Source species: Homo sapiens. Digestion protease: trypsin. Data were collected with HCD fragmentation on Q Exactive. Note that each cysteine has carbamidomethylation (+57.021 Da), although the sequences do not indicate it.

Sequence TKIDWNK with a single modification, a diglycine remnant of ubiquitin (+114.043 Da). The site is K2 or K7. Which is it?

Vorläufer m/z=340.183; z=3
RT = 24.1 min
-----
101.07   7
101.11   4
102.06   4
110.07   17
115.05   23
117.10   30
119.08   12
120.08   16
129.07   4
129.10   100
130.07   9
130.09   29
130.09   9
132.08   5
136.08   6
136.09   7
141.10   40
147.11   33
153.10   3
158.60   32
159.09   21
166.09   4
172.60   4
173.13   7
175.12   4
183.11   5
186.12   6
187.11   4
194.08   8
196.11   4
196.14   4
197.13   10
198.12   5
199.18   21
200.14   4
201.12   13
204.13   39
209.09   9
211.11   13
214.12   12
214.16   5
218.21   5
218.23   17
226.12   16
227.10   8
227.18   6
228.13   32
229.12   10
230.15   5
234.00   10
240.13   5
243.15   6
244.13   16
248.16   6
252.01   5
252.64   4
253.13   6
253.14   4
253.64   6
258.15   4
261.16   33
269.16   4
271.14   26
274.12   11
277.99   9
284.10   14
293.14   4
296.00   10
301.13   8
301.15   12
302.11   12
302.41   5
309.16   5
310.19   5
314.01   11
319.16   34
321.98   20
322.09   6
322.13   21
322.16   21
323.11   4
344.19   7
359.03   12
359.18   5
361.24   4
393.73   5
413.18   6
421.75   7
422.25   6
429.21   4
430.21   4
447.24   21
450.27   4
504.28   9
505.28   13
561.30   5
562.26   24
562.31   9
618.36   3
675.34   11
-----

K2 bears the modification, and the peptide is TK[GG]IDWNK. The signal assigned to y1 at 147.11, y3 at 447.24 and y4 at 562.26 is compatible with K2 and not with K7.

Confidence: 99%
Identified fragments:
129.10 → y1-H2O
261.16 → y2
147.11 → y1
130.09 → y1-NH3
562.26 → y4
447.24 → y3
159.09 → W immonium
244.13 → y2-NH3
675.34 → y5
344.19 → b2
243.15 → y2-H2O
101.11 → K immonium
430.21 → y3-NH3
172.60 → b2++